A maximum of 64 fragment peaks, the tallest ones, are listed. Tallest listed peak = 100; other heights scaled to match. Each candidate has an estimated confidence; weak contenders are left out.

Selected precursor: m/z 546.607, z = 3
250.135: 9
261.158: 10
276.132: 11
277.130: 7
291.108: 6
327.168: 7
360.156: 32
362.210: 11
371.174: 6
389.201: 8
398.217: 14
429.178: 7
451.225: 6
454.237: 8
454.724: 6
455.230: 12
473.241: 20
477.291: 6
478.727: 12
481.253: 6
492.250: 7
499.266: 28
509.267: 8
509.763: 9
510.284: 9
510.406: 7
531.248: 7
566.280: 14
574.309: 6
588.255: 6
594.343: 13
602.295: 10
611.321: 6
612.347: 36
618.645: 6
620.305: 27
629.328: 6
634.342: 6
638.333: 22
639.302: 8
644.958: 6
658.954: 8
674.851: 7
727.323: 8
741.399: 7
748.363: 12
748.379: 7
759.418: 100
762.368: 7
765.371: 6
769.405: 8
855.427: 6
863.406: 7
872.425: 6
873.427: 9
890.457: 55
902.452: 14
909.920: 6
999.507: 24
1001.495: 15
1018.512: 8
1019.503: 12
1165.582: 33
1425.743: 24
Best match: DPFLFQMFIHSQK
Posterior probability: 99%
Alternatives: none
Mods: none; Theoretical neutral mass: 1636.8072 Da; Share of listed intensity explained: 61%; Cleavages seen: 9 of 12; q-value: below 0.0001; Neutral mass: 1636.799 Da
Annotation:
y6	759.418
y7	890.457
y5	612.347
y9	1165.582
b3	360.156
y4	499.266
b5	620.305
y11	1425.743
b4	473.241
y8-NH3	1001.495
int(FIH)	398.217
y5-H2O	594.343
b4-H2O	455.230
b6	748.363
y3	362.210
int(FQ)	276.132
int(FL)	261.158
b5-H2O	602.295
y8 2+	509.763
y7-NH3	873.427
y4 2+	250.135
y8	1018.512
y6-H2O	741.399
y4-H2O	481.253

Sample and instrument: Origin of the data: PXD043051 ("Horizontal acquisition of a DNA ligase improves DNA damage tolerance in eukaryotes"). Sample: Adineta vaga. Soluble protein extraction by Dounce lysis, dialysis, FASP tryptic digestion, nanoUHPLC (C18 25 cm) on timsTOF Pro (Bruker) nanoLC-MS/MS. Sample details: material: whole animal soluble protein extract. The enzyme used for digestion was trypsin. MS/MS acquired on timsTOF Pro.